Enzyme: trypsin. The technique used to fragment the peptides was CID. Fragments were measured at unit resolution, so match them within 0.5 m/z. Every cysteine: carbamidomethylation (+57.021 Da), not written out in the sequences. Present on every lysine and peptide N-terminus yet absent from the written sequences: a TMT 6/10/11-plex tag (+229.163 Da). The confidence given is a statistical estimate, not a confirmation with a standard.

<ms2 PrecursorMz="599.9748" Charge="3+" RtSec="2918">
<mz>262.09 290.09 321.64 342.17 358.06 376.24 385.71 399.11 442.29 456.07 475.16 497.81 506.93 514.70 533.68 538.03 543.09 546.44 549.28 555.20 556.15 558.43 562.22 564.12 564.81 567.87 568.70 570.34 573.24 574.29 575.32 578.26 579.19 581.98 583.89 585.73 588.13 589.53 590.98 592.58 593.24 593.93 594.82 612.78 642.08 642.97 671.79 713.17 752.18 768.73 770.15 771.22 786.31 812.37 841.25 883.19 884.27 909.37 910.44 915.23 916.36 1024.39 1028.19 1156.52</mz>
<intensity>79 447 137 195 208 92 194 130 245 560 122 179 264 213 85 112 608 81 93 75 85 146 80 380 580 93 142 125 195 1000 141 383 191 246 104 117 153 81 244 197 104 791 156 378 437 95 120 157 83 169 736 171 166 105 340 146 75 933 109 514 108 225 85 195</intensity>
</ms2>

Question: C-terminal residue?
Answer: Arginine, symbol R.

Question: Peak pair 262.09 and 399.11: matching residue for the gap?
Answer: Gap: 137.02 | Match: histidine (H) | Residue mass: 137.06

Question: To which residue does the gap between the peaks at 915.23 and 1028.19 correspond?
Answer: Gap of 112.96 observed, consistent with residue mass 113.08 for leucine or isoleucine (L/I).

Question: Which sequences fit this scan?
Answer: SASVPDELGAWGHSR
How sure: very strong

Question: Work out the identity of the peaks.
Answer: 262.09 [y2], 399.11 [y3], 456.07 [y4], 642.08 [y5], 321.64 [y5++], 713.17 [y6], 770.15 [y7], 385.71 [y7++], 883.19 [y8], 442.29 [y8++], 506.93 [y9++], 564.12 [y10++], 612.78 [y11++], 475.16 [b3], 574.29 [b4], 786.31 [b6], 915.23 [b7], 1028.19 [b8], 514.70 [b8++], 543.09 [b9++], 1156.52 [b10], 671.79 [b11++], 768.73 [b13++], 812.37 [b14++], 555.20 [y10-H2O++], 556.15 [b4-H2O], 593.93 [p-H2O+++], 575.32 [b4 13C], 642.97 [y5 13C], 771.22 [y7 13C], 884.27 [y8 13C], 916.36 [b7 13C]